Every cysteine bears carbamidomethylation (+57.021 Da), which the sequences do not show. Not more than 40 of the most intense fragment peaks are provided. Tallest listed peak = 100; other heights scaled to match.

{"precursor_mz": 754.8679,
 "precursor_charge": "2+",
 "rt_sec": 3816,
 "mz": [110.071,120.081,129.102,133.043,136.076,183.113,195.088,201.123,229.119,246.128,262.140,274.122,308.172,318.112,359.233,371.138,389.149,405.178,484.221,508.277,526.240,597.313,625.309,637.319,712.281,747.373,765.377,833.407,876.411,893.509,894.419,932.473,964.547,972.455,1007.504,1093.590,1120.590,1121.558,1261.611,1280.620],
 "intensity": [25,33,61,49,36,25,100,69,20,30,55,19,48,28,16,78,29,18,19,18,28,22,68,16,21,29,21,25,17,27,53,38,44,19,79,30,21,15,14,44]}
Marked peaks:
| m/z | ion |
|---|---|
| 262.14 | y_2 +KD |
| 508.28 | y_4 +FV |
| 637.32 | y_5 +E |
| 765.38 | y_6 +Q |
| 894.42 | y_7 +E |
| 1007.50 | y_8 +L |
| 1120.59 | y_9 +L |
| 1280.62 | y_10 +C |
| 229.12 | b_2 +EV |
| 389.15 | b_3 +C |
| 747.37 | y_6-H2O |
| 876.41 | y_7-H2O |
| 371.14 | b_3-H2O |
| 484.22 | b_4-H2O |
| 597.31 | b_5-H2O |
| 201.12 | a_2 |
| 246.13 | internal-CL-CO |
| 274.12 | internal-CL |
| 405.18 | internal-QEF |
| 120.08 | imm. F |
| 133.04 | imm. C(cam) |
Candidate peptides:
1) EVCLLEQEFVKD: 0.99
Modifications: only the fixed ones
Calculated monoisotopic mass: 1507.7228 Da
Precursor error: -1.1 ppm
Share of listed intensity explained: 53%
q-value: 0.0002
Observed mass: 1507.721 Da
Peptide ends: one end was not made by the enzyme

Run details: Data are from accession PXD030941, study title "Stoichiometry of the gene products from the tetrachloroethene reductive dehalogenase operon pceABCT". The digestion used trypsin. Spectra were acquired on Orbitrap Exploris 480.